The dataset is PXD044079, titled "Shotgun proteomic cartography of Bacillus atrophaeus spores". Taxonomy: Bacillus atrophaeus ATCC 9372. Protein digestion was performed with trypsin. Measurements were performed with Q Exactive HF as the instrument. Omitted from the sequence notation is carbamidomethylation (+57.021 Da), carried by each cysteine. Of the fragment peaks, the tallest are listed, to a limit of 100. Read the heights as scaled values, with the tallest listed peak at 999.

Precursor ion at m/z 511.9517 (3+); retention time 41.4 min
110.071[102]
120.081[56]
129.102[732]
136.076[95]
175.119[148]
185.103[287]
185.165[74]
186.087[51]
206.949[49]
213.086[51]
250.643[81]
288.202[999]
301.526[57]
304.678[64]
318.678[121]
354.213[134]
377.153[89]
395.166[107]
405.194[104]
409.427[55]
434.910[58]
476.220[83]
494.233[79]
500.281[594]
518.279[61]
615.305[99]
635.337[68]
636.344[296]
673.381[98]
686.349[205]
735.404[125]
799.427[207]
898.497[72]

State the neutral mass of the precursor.
1532.833 Da, found by subtracting 1.00728 from the m/z and multiplying the difference by 3.

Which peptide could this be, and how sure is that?
LKEQHVIADPDIR
Probability correct: 99%
Other contenders: -

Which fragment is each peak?
175.12: y1 | 288.20: y2 | 500.28: y4 | 250.64: y4++ | 615.31: y5 | 686.35: y6 | 799.43: y7 | 898.50: y8 | 518.28: y9++ | 636.34: b5 | 318.68: b5++ | 735.40: b6 | 213.09: int(DP) | 377.15: int(EQH-H2O) | 395.17: int(EQH) | 494.23: int(EQHV) | 110.07: Imm-H

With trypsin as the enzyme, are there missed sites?
After K2; 1 in total.